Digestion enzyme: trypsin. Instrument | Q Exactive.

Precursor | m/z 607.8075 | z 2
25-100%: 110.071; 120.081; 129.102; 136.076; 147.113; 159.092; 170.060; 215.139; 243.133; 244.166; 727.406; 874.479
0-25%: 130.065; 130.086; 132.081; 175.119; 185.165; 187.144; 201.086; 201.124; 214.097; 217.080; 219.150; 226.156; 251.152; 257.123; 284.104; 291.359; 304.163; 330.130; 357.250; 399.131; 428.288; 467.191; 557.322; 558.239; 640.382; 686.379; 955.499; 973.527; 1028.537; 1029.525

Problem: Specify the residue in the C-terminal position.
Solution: Lysine, written K.

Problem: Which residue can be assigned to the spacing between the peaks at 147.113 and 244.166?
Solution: The observed gap, 97.053, agrees with the residue mass of proline (P), 97.053.

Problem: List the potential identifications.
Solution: WNDIEEALPK (very high, 99%)

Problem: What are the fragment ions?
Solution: 129.102 = y1-H2O, 130.086 = y1-NH3, 147.113 = y1, 159.092 = imm(W), 226.156 = y2-H2O, 244.166 = y2, 284.104 = b2-NH3, 330.130 = internal-EEA, 357.250 = y3, 399.131 = b3-NH3, 428.288 = y4, 686.379 = y6

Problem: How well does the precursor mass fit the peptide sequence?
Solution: theoretical_mz=607.8062; error=+2.1 ppm.

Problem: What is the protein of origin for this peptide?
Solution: Pentacotripeptide-repeat region of PRORP domain-containing protein (LOC101257607, A0A3Q7IAM2), residues 393 to 402.

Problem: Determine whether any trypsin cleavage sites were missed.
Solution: None present.